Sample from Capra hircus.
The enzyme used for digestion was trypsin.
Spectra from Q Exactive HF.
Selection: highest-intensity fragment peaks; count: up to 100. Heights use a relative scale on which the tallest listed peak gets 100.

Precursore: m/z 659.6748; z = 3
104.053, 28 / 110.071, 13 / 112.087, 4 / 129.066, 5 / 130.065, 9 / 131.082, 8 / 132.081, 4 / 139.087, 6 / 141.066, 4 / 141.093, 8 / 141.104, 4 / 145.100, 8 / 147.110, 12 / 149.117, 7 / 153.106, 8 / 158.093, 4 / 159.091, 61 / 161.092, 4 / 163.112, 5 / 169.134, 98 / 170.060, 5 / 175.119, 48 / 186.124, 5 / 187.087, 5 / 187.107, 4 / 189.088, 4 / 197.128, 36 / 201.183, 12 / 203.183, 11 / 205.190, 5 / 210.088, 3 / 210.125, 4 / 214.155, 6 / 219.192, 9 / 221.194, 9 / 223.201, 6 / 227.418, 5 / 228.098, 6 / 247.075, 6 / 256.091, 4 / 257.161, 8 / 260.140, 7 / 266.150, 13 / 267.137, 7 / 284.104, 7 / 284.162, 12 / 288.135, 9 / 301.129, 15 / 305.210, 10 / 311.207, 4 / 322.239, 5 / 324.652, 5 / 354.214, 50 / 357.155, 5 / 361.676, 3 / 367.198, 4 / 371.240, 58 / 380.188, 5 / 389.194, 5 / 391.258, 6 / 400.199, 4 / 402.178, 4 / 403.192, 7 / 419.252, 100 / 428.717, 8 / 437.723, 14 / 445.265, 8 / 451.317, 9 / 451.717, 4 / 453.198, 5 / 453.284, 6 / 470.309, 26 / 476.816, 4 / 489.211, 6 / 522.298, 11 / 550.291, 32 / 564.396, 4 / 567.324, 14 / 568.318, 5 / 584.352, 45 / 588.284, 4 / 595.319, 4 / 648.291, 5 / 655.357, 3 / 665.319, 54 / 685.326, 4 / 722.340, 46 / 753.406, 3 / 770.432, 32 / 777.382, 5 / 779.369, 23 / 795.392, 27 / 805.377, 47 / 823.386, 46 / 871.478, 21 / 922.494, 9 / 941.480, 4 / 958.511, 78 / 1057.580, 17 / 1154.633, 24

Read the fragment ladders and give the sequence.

With m/z 659.6748 and charge 3+, the precursor has a neutral mass of 1976.003 Da.

Reading the y ions from the C-terminus, with water plus a proton (19.018) as the start:
y1 175.119: +156.101 = R
y3 371.240: +196.121 = a gap consistent with P + V
y4 470.309: +99.069 = V
y5 584.352: +114.043 = N
y6 770.432: +186.080 = W
y7 871.478: +101.046 = T
y8 958.511: +87.033 = S
y9 1057.580: +99.069 = V
y10 1154.633: +97.053 = P
What remains between the final y ion and the whole peptide (MH+)? 822.38 = a gap that this step does not resolve

b ladder (N-terminus first), start = proton (1.007):
b1 419.252: +418.245 = N with the terminal +304.21
b2 550.291: +131.039 = M
b3 665.319: +115.028 = D
b4 722.340: +57.021 = G
b5 823.386: +101.046 = T

That gives [iTRAQ8plex]-NMDGTPVSTWNV[196.121]R; these steps do not settle the rest.

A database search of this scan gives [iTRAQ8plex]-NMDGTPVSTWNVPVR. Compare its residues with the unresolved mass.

The gap of 196.121 is PV, calculated 196.121.
The peptide's calculated mass is 1976.009 Da.

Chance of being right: 0.99
Assigned peaks: y_1+ +R 175.119 | y_3+ +PV 371.240 | y_3++ 186.124 | y_4+ +V 470.309 | y_5+ +N 584.352 | y_6+ +W 770.432 | y_7+ +T 871.478 | y_8+ +S 958.511 | y_9+ +V 1057.580 | y_10+ +P 1154.633 | b_1+ +[iTRAQ8plex]-N 419.252 | b_2+ +M 550.291 | b_3+ +D 665.319 | b_4+ +G 722.340 | b_5+ +T 823.386 | y_1-NH3+ 158.093 | y_2-NH3+ 257.161 | y_3-NH3+ 354.214 | y_4-NH3+ 453.284 | y_5-NH3+ 567.324 | y_6-NH3+ 753.406 | y_8-NH3+ 941.480 | b_3-NH3+ 648.291 | b_5-H2O+ 805.377 | a_1+ 391.258 | a_2+ 522.298 | int ST-CO 161.092 | int PV-CO 169.134 | int VS 187.107 | int ST 189.088 | int PV 197.128 | int MD 247.075 | int TW-CO 260.140 | int PVS-H2O 266.150 | int PVS 284.162 | int TW 288.135 | int WN 301.129 | int WNV 400.199 | int TWN 402.178 | int STWN 489.211 | int PVSTWN 685.326 | M immonium 104.053 | R-NH3 immonium 112.087 | W immonium 159.091 | tag ion 305.210